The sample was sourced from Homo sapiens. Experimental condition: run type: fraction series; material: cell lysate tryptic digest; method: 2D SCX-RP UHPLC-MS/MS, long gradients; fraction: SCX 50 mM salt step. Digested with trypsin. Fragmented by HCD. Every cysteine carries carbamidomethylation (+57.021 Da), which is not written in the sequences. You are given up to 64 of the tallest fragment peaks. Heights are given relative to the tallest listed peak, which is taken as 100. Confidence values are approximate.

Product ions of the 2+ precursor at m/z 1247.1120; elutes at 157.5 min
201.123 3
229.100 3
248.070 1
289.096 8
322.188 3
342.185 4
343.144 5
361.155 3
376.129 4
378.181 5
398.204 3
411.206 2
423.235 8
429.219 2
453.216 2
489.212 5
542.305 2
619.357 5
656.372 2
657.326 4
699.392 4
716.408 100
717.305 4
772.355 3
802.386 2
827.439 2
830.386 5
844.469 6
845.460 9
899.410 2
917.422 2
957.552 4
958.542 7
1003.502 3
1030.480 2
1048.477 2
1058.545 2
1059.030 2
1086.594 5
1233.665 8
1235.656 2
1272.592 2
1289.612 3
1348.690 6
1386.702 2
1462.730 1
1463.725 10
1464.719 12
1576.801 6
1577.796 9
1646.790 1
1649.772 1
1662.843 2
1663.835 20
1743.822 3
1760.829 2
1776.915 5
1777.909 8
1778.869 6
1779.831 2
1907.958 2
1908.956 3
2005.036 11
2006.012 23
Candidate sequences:
1) LSCQPMLSLDDFQ(+0.98)LQPPVTFR: 95%
2) LSCQPMLSLDDFQLQ(+0.98)PPVTFR: 5%
The peaks do not settle the modification site.
Modifications: deamidation on Q13 | Formula: C111H173N27O34S2 | Bonds covered: 17 of 20 | Taxon: Homo sapiens | Measured neutral mass: 2492.209 Da | Stretches of unproven order: L1-S2, P17-V18, F20-R21
Peaks accounted for for the first candidate: {"b2+": 201.123, "internal PM": 229.100, "internal SC": 248.070, "internal CQ": 289.096, "y2+": 322.188, "internal PML": 342.185, "b3-H2O+": 343.144, "b3+": 361.155, "internal SCQ": 376.129, "y3+": 423.235, "internal PMLS": 429.219, "b4+": 489.212, "y5+": 619.357, "internal PMLSLD": 657.326, "y6+": 716.408, "b6+": 717.305, "y7-NH3+": 827.439, "b7+": 830.386, "y7+": 844.469, "b8-H2O+": 899.410, "b8+": 917.422, "y8+": 957.552, "y9+": 1086.594, "y10+": 1233.665, "y11+": 1348.690, "y12+": 1463.725, "y12+ isotope": 1464.719, "y13+": 1576.801, "y13+ isotope": 1577.796, "y14+": 1663.835, "y15+": 1776.915, "y15+ isotope": 1777.909, "y16+": 1907.958, "y16+ isotope": 1908.956}